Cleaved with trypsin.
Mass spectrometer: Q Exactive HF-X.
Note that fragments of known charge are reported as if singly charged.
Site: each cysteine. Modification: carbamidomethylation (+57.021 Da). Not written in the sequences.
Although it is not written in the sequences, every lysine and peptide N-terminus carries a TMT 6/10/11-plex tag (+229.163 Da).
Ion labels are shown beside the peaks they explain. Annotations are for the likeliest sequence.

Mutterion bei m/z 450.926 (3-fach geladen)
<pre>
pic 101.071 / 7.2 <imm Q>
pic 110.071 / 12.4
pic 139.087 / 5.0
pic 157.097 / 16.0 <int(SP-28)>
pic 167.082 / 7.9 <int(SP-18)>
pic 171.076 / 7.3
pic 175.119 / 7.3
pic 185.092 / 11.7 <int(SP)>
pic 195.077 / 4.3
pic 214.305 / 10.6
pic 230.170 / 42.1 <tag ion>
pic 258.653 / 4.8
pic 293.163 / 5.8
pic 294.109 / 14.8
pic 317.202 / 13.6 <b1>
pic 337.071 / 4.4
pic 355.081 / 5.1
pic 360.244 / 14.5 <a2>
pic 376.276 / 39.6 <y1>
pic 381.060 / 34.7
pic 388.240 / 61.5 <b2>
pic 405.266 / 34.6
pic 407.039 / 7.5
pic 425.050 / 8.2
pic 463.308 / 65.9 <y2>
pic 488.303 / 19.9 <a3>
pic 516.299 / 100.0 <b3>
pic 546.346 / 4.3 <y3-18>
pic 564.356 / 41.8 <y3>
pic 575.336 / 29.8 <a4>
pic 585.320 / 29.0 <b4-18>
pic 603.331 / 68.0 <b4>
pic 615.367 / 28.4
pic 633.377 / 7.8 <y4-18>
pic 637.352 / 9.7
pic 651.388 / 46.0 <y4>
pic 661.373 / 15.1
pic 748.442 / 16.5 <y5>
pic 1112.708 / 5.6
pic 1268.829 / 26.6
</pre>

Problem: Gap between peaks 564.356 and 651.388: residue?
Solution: A difference of 87.032 is observed; it matches serine (S), residue mass 87.032.

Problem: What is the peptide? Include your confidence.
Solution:
#1 SAQSPSTSK: 99%

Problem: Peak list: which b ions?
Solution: b1, b2, b3 and b4.

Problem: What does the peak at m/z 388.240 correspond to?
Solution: At m/z 388.240: b2, corresponding to the first 2 residues (SA), charge 1+.

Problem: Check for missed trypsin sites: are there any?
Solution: It has none.

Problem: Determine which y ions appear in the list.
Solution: y1, y2, y3, y4 and y5.